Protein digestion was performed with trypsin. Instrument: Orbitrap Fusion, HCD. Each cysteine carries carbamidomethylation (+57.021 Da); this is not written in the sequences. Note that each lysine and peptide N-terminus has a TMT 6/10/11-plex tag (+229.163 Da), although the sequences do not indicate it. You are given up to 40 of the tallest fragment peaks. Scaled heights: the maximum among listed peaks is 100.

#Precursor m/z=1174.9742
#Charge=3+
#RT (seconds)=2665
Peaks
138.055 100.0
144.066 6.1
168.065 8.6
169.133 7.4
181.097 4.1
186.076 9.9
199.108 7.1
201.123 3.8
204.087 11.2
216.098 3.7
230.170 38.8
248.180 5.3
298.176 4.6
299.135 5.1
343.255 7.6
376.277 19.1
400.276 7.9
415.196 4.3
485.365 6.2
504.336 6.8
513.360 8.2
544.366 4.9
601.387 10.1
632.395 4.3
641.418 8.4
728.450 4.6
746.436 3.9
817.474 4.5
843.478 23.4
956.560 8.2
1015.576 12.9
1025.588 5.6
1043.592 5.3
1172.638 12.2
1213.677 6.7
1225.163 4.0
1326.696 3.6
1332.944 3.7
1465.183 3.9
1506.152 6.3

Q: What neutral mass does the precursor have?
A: First m/z − 1.00728, then × 3: 3521.901 Da.

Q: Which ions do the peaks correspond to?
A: y1 +K = 376.277, y2 +Q = 504.336, y3 +Q = 632.395, y4 +N = 746.436, y5 +A = 817.474, y7 +PT = 1015.576, y9 +PT = 1213.677, b1 +L = 343.255, b2 +G = 400.276, b3 +L = 513.360, b4 +Q = 641.418, b5 +S = 728.450, b6 +D = 843.478, b7 +I = 956.560, b8 +S = 1043.592, b9 +E = 1172.638, b8-H2O = 1025.588, a3 = 485.365, int ISP = 298.176, int TANQ = 415.196, tag ion = 230.170

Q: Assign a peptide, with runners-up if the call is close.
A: LGLQSDISEPTISPVTNTVQPTPTANQQK 0.99

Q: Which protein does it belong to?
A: WW domain-binding protein 4 (Wbp4, Q5HZF2), residues 83 to 111.